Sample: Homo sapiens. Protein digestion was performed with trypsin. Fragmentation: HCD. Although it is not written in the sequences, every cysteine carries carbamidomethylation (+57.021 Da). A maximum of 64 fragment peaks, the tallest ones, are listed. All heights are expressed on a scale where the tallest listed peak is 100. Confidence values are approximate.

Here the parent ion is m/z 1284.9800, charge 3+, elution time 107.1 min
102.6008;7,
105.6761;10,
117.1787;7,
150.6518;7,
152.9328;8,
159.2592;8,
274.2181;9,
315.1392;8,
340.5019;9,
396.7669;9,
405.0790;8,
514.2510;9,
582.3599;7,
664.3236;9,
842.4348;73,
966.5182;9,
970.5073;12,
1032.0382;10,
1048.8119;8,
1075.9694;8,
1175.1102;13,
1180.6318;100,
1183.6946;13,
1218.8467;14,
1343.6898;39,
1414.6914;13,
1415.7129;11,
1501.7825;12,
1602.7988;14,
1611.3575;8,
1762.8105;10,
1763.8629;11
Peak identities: 842.4348 [y7], 970.5073 [y8], 1180.6318 [y10], 1183.6946 [b10], 1343.6898 [y11], 1501.7825 [y13], 1602.7988 [y14], 1762.8105 [y15]
Peptide call: QVYQIVKPLNPNFCFLQCTSAYPLQPEDVNLR at M+1 [probable, 85%]
Calculated monoisotopic mass: 3850.9175 Da | Explained intensity: 56% | Backbone bonds with an ion: 8 of 31 | Organism: Homo sapiens | Observed mass: 3851.918 Da (M+1 peak) | Stretches of unproven order: Q1-N10, P11-Q17, S20-A21, P23-L24, P26-R32